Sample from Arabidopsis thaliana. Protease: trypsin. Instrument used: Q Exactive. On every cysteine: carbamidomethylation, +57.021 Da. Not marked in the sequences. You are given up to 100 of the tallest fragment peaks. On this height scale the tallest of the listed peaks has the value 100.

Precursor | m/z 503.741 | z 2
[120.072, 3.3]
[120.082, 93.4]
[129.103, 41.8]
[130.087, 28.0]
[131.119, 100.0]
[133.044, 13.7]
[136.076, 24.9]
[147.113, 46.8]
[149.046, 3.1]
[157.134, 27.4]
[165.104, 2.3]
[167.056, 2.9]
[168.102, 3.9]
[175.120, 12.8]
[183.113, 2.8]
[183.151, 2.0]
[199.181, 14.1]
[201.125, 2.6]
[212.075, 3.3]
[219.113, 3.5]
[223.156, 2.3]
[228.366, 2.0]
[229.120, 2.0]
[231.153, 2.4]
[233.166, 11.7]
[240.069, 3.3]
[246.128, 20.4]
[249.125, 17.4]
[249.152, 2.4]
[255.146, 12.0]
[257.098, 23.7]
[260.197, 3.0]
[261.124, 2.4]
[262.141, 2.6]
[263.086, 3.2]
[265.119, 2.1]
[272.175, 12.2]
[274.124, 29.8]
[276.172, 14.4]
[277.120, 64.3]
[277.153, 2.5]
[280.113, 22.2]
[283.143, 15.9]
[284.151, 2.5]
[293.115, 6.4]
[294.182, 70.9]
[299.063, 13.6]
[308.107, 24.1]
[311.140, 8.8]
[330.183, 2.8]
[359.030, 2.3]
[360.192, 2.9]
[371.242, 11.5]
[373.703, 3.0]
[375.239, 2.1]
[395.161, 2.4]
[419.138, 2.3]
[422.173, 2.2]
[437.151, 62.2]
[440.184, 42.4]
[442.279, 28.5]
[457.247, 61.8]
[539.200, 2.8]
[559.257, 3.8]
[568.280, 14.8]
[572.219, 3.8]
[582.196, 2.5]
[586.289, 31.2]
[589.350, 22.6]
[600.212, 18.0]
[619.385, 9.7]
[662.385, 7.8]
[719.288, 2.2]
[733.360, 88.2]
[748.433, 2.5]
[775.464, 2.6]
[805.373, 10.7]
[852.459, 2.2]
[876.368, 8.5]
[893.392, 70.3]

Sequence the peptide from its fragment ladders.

Given a precursor m/z of 503.741 and a charge of 2+, the neutral mass equals 1005.467 Da.

y ladder (C-terminus first), start = water + proton (19.018):
y1 147.113: +128.095 = K
y2 294.182: +147.069 = F
y3 457.247: +163.065 = Y
y4 586.289: +129.042 = E
y5 733.360: +147.071 = F
y6 893.392: +160.032 = C(+57.02)
Mass difference, last y ion to MH+: 113.08 = L/I

The peptide comes out as LCFEYFK, calculated mass 1005.463 Da. Telling L from I takes more than these masses.

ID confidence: 99%
Fragment assignments:
  120.08 F immonium
  129.10 y1-18
  130.09 y1-17
  133.04 C(cam) immonium
  136.08 Y immonium
  147.11 y1
  246.13 a2
  249.13 internal FE-28
  265.12 internal EY-28
  274.12 b2
  276.17 y2-18
  277.12 internal FE
  277.15 y2-17
  280.11 internal CF-28
  283.14 internal YF-28
  293.12 internal EY
  294.18 y2
  308.11 internal CF
  311.14 internal YF
  419.14 internal CFE-18
  422.17 internal FEY-18
  437.15 internal CFE
  440.18 internal FEY
  457.25 y3
  568.28 y4-18
  586.29 y4
  600.21 internal CFEY
  733.36 y5
  876.37 y6-17
  893.39 y6